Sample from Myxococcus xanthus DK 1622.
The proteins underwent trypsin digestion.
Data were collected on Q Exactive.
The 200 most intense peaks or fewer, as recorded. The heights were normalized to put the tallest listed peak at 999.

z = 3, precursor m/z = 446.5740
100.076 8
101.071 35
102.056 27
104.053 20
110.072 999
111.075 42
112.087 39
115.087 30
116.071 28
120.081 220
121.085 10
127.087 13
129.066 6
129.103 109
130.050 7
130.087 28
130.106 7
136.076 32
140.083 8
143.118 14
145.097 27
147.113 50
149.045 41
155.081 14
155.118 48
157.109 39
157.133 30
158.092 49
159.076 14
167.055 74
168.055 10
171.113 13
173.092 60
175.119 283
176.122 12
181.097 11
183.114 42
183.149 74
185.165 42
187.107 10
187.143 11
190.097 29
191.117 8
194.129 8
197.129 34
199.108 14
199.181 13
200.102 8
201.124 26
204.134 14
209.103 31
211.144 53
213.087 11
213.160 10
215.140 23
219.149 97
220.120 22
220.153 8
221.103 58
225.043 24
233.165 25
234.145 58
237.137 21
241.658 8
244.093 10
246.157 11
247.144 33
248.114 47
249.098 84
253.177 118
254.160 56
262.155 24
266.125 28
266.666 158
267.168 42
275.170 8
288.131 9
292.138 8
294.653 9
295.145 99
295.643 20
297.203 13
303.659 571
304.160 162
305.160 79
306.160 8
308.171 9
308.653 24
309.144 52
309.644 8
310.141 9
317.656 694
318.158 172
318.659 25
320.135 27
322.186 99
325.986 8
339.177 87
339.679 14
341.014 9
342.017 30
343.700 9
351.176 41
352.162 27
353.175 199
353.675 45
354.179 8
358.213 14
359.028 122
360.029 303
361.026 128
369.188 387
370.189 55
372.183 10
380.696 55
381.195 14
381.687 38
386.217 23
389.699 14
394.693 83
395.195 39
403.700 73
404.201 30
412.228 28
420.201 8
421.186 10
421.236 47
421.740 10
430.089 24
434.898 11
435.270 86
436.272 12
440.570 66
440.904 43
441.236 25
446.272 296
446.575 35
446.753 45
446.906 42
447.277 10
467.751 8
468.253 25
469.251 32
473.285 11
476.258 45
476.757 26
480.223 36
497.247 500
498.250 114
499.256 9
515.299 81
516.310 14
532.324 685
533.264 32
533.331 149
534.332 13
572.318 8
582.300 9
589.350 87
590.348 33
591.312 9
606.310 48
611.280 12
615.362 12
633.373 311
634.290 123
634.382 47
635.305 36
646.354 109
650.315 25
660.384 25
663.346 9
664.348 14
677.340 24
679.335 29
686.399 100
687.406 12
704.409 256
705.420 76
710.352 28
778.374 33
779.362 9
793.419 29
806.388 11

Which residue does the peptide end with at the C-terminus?
Arginine, i.e. R.

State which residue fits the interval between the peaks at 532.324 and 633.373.
Observed difference: 101.049. Matching residue: threonine (T). Residue mass: 101.048.

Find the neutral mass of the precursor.
It comes to 1336.700 Da, via (m/z − 1.00728) × 3.

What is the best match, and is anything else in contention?
RPDQHATPLFR
P(correct): 99%
Other contenders: none

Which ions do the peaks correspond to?
immonium Q 101.071; immonium H 110.072; immonium H isotope 111.075; immonium R-NH3 112.087; immonium F 120.081; immonium F isotope 121.085; internal-AT-CO 145.097; internal-AT-H2O 155.081; y1-H2O 157.109; y1-NH3 158.092; internal-TP-CO 171.113; internal-AT 173.092; y1 175.119; y1 isotope 176.122; internal-TP-H2O 181.097; internal-PL-CO 183.149; internal-TP 199.108; internal-HA 209.103; internal-PL 211.144; internal-PD 213.087; b2-NH3 237.137; internal-DQ 244.093; b2 254.160; internal-QH 266.125; y4²⁺ 266.666; y4²⁺ isotope 267.168; b5-H2O²⁺ 308.653; b5-NH3²⁺ 309.144; b5-NH3²⁺ isotope 309.644; b5²⁺ 317.656; b5²⁺ isotope 318.158; b5²⁺ 2nd isotope 318.659; y2 322.186; y6-H2O²⁺ 343.700; b3-H2O 351.176; b3-NH3 352.162; b6²⁺ 353.175; b6²⁺ isotope 353.675; b6²⁺ 2nd isotope 354.179; internal-PLF 358.213; b3 369.188; b3 isotope 370.189; b7-H2O²⁺ 394.693; b7-H2O²⁺ isotope 395.195; b7²⁺ 403.700; b7²⁺ isotope 404.201; y7-H2O²⁺ 412.228; y7²⁺ 421.236; y7²⁺ isotope 421.740; y3 435.270; y3 isotope 436.272; precursor-H2O³⁺ 440.570; precursor-H2O³⁺ isotope 440.904; precursor-H2O³⁺ 2nd isotope 441.236; precursor³⁺ 446.575; precursor³⁺ isotope 446.906; a4 469.251; y8-H2O²⁺ 476.258; y8-H2O²⁺ isotope 476.757; b4-NH3 480.223; b4 497.247; b4 isotope 498.250; b4 2nd isotope 499.256; y4-NH3 515.299; y4 532.324; y4 isotope 533.331; y4 2nd isotope 534.332; b10²⁺ 582.300; y10²⁺ 591.312; y5-H2O 615.362; y5 633.373; y5 isotope 634.382; y6-H2O 686.399; y6-H2O isotope 687.406; y6 704.409; b7 806.388

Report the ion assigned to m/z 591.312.
Ion: y10²⁺. m/z: 591.312. Corresponds to the last 10 residues (PDQHATPLFR), charge 2+.